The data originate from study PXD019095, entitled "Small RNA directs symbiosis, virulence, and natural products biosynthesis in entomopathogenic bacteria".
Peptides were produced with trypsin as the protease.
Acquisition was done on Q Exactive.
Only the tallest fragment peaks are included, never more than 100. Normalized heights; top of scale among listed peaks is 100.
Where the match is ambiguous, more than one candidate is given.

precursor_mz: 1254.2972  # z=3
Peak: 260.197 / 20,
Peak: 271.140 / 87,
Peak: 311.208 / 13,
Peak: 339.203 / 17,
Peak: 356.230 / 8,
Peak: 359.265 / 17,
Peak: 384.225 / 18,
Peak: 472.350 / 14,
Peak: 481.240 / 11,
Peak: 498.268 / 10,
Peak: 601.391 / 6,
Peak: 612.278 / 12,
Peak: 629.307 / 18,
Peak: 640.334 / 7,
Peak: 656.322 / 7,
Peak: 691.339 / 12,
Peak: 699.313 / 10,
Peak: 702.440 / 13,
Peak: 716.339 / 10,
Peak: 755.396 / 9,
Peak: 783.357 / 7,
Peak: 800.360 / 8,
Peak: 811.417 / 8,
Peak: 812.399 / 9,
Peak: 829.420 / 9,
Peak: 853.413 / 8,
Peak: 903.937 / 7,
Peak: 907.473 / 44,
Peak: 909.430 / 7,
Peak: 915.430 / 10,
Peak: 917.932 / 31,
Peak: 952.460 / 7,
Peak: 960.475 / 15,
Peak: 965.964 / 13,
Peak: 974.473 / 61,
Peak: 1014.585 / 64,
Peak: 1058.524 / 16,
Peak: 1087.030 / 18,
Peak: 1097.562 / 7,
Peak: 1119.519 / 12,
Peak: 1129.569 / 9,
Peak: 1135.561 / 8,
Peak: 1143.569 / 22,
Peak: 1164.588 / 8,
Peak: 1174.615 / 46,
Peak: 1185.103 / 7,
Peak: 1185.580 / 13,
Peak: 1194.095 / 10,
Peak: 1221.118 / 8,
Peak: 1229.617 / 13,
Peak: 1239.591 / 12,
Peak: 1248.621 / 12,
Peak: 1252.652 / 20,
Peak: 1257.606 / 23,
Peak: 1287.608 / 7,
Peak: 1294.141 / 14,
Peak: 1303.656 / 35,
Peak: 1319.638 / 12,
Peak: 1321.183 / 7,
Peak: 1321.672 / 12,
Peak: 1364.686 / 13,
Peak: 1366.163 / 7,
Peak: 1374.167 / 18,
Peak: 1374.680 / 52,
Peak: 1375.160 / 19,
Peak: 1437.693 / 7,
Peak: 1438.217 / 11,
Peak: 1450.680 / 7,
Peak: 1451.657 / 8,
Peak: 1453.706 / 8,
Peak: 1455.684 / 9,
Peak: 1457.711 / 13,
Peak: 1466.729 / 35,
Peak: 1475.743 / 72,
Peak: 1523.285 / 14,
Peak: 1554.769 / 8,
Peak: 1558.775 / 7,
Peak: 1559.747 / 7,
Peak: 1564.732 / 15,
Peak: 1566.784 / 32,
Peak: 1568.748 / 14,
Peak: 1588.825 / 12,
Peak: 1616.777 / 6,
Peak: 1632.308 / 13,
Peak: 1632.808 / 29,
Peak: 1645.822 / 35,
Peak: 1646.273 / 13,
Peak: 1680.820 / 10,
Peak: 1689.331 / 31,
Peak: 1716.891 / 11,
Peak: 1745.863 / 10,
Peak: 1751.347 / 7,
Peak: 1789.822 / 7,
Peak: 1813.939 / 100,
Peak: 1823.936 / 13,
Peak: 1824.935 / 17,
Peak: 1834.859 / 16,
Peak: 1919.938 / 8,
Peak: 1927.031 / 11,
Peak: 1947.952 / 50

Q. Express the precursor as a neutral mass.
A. Evaluating 3 × (m/z − 1.00728) gives 3759.870 Da.

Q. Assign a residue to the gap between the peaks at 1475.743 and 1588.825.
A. A difference of 113.082 is observed; it matches leucine or isoleucine (L/I), residue mass 113.084.

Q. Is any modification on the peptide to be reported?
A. Yes, it bears carbamidomethylation on C26.

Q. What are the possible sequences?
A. GNVINMSLGFSHPVDHELPAGITAEC[Carbamidomethyl]PSQTEIVLK (0.99)

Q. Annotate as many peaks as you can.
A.
m/z 260.20: y2
m/z 271.14: b3
m/z 339.20: internal LPAG
m/z 356.23: a4
m/z 359.27: y3
m/z 384.23: b4
m/z 472.35: y4
m/z 481.24: b5-NH3
m/z 498.27: b5
m/z 601.39: y5
m/z 612.28: b6-NH3
m/z 629.31: b6
m/z 656.32: internal PSQTEI
m/z 691.34: internal PVDHEL
m/z 699.31: b7-NH3
m/z 702.44: y6
m/z 716.34: b7
m/z 811.42: b8-H2O
m/z 812.40: b8-NH3
m/z 829.42: b8
m/z 853.41: b16^2+
m/z 907.47: y17^2+
m/z 917.93: b17^2+
m/z 965.96: b18-NH3^2+
m/z 974.47: b18^2+
m/z 1014.59: y9
m/z 1058.52: b20^2+
m/z 1087.03: b21^2+
m/z 1143.57: b22^2+
m/z 1174.62: y10
m/z 1185.58: b23-NH3^2+
m/z 1194.10: b23^2+
m/z 1229.62: b24^2+
m/z 1239.59: b12-H2O
m/z 1248.62: prec-NH3^3+
m/z 1257.61: b12
m/z 1294.14: b25^2+
m/z 1303.66: y11
m/z 1364.69: y25^2+
m/z 1438.22: y26^2+
m/z 1466.73: y27^2+
m/z 1475.74: y13
m/z 1523.29: y28^2+
m/z 1566.78: y29^2+
m/z 1568.75: b15
m/z 1588.83: y14
m/z 1632.31: y30^2+
m/z 1632.81: y30^2+ isotope
m/z 1680.82: y31-NH3^2+
m/z 1689.33: y31^2+
m/z 1716.89: y16
m/z 1745.86: y32^2+
m/z 1751.35: b33^2+
m/z 1813.94: y17
m/z 1834.86: b17
m/z 1919.94: a18
m/z 1927.03: y18
m/z 1947.95: b18